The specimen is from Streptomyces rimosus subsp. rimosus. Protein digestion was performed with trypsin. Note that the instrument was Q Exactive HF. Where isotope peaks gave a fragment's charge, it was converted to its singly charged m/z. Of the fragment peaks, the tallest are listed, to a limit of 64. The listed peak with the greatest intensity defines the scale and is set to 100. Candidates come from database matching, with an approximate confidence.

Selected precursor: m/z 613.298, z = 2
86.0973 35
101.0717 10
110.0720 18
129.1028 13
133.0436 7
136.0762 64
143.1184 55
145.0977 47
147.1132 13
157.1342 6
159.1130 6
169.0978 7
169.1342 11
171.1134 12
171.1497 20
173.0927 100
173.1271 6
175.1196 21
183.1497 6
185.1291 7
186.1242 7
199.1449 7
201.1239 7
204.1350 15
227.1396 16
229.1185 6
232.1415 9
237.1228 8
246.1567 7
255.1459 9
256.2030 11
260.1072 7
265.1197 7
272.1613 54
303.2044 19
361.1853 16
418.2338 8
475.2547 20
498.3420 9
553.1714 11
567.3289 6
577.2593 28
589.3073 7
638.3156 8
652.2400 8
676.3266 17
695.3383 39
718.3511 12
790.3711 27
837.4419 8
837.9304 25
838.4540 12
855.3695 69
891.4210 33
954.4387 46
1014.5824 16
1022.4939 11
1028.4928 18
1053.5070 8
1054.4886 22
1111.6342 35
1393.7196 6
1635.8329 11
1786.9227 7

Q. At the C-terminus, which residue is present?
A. The residue is lysine (K).

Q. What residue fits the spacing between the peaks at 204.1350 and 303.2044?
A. The match is valine (V): gap 99.0694, residue mass 99.0684.

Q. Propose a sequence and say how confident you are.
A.
- TAVVC(cam)GYGDVGK (secure)

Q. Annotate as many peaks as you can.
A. 129.1028: y1-18; 133.0436: imm. C(cam); 136.0762: imm. Y; 143.1184: int. AV-28; 145.0977: a2; 147.1132: y1; 171.1134: int. AV; 171.1497: int. VV-28; 173.0927: b2; 186.1242: y2-18; 199.1449: int. VV; 204.1350: y2; 260.1072: int. VC(cam); 272.1613: b3; 303.2044: y3; 418.2338: y4; 475.2547: y5; 638.3156: y6; 695.3383: y7; 855.3695: y8; 954.4387: y9; 1053.5070: y10

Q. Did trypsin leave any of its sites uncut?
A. No site was missed.

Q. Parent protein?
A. Adenosylhomocysteinase (ahcY, A0ABY3Z5Q4), residues 267 to 278.